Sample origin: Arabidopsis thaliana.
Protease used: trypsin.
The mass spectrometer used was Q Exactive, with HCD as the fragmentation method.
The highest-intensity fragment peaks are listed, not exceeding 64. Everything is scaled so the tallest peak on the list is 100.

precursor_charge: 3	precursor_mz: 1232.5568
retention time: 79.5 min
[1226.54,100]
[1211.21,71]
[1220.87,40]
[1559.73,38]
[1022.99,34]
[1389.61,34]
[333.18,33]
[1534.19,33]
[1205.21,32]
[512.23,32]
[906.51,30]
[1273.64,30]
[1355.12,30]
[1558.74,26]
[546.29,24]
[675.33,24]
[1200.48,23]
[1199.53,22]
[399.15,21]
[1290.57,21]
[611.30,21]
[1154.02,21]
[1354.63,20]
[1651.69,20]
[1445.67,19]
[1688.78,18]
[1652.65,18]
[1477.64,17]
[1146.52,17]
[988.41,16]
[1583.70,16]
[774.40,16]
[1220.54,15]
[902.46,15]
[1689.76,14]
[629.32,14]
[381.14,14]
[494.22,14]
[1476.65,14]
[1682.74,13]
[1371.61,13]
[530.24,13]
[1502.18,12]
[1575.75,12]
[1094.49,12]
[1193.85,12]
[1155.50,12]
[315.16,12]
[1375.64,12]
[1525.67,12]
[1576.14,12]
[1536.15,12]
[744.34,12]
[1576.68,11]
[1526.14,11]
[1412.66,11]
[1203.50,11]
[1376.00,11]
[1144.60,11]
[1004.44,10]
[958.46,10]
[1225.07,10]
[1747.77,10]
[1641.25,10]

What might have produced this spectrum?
{"EEGTLVDEDKGTDM(+15.99)DEKVENGDENKQVENVEGK": 0.90}

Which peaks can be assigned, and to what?
333.18,y3
546.29,y5
675.33,y6
774.40,y7
902.46,y8
1144.60,y10
1273.64,y11
1445.67,y13
1559.73,y14
1688.78,y15
958.46,y17^2+
1022.99,y18^2+
1154.02,y20^2+
1290.57,y23^2+
1354.63,y24^2+
1476.65,y26^2+
1534.19,y27^2+
1583.70,y28^2+
1146.52,y31^3+
530.24,b5
629.32,b6
744.34,b7
988.41,b9
1389.61,b13
1651.69,b15
1004.44,b18^2+
315.16,y3-H2O
1502.18,y27-CH4SO^2+
1525.67,y27-NH3^2+
399.15,b4-H2O
512.23,b5-H2O
611.30,b6-H2O
1155.50,b11-H2O
1371.61,b13-H2O
1203.50,b22-NH3^2+
1211.21,prec-CH4SO^3+
1226.54,prec-H2O^3+